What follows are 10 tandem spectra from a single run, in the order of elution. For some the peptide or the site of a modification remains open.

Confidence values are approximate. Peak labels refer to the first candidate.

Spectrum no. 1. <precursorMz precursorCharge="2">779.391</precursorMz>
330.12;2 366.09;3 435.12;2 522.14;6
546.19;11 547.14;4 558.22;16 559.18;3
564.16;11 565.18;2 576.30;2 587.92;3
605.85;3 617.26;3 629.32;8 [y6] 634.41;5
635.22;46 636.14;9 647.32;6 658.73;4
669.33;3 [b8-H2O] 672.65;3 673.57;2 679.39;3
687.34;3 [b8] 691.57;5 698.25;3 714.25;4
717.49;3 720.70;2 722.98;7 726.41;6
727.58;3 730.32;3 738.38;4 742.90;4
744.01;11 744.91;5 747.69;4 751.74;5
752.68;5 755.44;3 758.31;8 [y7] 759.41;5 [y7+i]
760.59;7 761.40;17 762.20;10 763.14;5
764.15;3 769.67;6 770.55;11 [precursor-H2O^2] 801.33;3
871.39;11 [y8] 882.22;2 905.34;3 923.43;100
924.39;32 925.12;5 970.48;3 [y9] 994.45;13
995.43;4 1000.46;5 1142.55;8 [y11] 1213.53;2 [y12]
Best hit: ISGSAGDVLEDNPVGK
Posterior probability: 90%
Formula: C65H108N18O26
Cleavages seen: 6 of 15

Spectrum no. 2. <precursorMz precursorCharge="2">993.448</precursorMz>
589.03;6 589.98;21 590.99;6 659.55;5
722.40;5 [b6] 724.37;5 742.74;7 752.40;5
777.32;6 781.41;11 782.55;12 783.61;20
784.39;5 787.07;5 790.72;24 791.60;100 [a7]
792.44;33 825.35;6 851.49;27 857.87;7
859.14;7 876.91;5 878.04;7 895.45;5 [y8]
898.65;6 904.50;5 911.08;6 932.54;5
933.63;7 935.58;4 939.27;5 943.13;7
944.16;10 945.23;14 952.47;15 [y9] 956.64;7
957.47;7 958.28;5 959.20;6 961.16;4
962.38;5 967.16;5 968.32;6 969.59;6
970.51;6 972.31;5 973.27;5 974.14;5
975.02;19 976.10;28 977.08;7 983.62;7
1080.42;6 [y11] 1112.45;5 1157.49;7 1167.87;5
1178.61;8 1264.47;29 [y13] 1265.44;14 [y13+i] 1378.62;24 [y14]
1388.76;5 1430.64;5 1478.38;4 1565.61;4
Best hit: TMYLVNPSGAGGFDENGEK
Posterior probability: 90%
Formula: C85H128N22O31S
Cleavages seen: 5 of 18

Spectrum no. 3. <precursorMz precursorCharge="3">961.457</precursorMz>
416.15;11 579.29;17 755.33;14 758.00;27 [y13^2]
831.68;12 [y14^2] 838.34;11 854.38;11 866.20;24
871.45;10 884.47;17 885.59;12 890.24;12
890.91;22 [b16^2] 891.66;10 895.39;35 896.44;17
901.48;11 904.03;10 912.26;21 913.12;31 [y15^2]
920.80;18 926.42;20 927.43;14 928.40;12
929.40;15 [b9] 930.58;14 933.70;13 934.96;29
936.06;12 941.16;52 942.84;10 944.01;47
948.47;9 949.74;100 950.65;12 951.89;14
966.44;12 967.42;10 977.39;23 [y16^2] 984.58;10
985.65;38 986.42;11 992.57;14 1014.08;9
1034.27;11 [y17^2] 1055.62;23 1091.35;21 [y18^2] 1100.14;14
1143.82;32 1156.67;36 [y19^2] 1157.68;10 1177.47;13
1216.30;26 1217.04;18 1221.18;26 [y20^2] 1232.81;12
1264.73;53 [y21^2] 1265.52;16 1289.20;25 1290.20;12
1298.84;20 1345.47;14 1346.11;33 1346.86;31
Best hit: IGALSEMNLEYFPIDSQGFITDHER
Posterior probability: 90%
Formula: C128H192N32O42S
Cleavages seen: 10 of 24

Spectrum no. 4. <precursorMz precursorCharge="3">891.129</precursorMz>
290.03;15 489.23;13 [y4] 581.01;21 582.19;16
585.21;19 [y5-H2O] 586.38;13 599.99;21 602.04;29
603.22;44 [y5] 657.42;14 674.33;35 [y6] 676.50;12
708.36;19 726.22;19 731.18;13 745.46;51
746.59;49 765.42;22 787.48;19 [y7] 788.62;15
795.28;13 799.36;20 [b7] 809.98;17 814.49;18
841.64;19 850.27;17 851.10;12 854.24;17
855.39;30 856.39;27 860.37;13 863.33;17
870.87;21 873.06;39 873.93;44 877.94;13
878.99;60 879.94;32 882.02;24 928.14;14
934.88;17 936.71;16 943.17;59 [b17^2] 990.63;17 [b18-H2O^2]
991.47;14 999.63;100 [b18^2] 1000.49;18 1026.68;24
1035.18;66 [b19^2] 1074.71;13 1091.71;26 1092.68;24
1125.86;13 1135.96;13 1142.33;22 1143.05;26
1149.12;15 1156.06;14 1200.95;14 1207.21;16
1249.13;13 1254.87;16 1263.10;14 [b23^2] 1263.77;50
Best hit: HAANYLEPAASEQFLELLANTQLK
Posterior probability: 90%
Formula: C120H187N31O38
Cleavages seen: 6 of 23

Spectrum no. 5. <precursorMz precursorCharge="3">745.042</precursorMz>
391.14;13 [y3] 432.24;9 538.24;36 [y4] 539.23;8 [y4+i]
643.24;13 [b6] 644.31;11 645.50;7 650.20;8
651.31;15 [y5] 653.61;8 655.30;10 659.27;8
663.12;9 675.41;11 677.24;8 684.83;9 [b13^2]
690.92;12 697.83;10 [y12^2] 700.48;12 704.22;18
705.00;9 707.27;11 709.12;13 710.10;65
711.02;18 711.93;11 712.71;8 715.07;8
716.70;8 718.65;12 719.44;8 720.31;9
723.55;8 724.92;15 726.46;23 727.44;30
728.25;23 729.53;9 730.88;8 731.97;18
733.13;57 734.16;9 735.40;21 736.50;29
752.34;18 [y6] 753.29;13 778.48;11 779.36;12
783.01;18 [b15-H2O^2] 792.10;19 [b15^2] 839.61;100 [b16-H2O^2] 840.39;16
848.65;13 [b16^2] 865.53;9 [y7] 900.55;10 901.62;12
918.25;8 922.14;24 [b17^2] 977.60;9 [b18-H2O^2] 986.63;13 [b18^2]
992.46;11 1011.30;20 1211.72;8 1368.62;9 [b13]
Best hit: NPFGQVPVLEDGDLTIFESR
Posterior probability: 45%
Lower-ranked matches: NPFGQVPVLEDGDLTLFESR (prob. 45%)
The sequence fits with Ile and with Leu.

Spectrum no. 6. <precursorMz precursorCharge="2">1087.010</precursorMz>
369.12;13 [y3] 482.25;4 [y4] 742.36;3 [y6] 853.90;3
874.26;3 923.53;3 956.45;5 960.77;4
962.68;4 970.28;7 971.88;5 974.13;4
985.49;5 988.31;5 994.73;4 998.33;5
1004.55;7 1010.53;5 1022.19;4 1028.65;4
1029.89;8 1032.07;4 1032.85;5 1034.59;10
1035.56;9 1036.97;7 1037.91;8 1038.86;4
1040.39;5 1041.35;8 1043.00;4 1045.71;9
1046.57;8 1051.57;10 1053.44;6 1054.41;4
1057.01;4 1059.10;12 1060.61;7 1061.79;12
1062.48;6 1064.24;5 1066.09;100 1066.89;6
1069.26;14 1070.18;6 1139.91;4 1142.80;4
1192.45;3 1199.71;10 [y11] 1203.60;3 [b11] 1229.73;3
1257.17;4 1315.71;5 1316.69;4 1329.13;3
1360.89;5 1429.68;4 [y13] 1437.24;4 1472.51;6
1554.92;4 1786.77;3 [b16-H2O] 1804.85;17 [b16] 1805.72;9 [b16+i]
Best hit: WGELEEDDGGDLDFLLPPR
Posterior probability: 90%
Formula: C97H141N23O34
Cleavages seen: 6 of 18

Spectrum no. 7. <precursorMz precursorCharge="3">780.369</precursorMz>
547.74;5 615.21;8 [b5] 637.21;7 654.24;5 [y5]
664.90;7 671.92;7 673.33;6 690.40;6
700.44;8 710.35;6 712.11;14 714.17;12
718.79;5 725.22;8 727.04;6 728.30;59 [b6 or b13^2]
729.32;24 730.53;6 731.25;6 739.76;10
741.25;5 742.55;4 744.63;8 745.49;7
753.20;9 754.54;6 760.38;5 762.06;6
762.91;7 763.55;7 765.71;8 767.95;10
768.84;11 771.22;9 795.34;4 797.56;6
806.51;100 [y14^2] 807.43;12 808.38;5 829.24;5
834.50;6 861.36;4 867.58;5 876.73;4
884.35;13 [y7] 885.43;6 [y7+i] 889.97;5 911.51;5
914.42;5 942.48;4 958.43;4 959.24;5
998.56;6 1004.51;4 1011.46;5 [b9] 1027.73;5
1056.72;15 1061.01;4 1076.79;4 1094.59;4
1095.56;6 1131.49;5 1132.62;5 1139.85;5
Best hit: WVDDVIPDAPYAITEDFMNK
Posterior probability: 90%
Formula: C107H155N23O34S
Cleavages seen: 5 of 19

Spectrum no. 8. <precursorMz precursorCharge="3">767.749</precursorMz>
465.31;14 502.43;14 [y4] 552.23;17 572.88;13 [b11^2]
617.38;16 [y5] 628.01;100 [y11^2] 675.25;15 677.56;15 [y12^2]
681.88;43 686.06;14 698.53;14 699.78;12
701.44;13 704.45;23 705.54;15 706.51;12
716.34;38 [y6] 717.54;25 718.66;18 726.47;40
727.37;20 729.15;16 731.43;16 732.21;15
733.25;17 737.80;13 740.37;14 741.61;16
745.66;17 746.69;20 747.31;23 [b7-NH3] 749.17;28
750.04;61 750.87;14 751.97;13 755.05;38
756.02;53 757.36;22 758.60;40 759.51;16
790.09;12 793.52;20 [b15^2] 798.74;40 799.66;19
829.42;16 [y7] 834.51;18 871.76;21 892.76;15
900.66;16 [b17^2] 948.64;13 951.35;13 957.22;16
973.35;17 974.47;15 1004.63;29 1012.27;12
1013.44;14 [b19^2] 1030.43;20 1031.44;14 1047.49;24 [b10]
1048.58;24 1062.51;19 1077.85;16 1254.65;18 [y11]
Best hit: TYNLGNTSPVPVTQLVDLLEK
Posterior probability: 90%
Formula: C103H169N25O34
Cleavages seen: 8 of 20

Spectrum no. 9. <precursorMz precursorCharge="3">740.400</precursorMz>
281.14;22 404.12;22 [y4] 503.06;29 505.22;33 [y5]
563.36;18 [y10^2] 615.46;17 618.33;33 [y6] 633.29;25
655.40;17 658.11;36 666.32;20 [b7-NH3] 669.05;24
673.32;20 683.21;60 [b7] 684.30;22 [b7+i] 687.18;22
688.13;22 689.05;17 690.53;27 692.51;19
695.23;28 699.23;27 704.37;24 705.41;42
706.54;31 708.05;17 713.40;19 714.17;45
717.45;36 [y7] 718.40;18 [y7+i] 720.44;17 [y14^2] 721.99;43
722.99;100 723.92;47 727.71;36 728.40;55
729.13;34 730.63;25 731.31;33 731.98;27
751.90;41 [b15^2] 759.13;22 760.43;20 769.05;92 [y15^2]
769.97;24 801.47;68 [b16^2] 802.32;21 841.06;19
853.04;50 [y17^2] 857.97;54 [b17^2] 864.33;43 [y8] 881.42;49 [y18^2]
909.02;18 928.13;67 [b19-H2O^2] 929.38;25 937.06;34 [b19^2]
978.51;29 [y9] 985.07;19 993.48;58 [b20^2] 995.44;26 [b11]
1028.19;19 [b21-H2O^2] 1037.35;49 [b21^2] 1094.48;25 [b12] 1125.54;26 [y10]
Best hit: MVNLGPAPGSAVFNFVITGLSK
Posterior probability: 99%
Formula: C102H163N25O28S
Cleavages seen: 15 of 21

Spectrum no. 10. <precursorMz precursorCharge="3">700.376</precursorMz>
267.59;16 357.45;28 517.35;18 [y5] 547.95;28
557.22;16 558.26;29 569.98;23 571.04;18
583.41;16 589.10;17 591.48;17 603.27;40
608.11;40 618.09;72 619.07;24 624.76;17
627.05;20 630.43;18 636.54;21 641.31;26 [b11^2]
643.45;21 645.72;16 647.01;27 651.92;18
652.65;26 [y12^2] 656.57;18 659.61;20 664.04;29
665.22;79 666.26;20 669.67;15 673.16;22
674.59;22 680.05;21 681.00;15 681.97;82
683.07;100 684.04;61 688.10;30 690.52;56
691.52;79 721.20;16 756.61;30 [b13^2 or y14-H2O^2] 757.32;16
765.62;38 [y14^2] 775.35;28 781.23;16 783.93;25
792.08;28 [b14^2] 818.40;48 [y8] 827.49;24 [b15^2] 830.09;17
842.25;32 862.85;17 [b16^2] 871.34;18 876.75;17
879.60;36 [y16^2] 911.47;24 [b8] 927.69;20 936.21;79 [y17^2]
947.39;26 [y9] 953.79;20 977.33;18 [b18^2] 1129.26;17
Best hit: DLLDILLDKLEDDAAAEVK
Posterior probability: 99%
Formula: C92H155N21O34
Cleavages seen: 11 of 18

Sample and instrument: The sample was digested using trypsin. Fragmentation technique: CID. Low-resolution MS/MS; allow 0.5 m/z on fragment masses.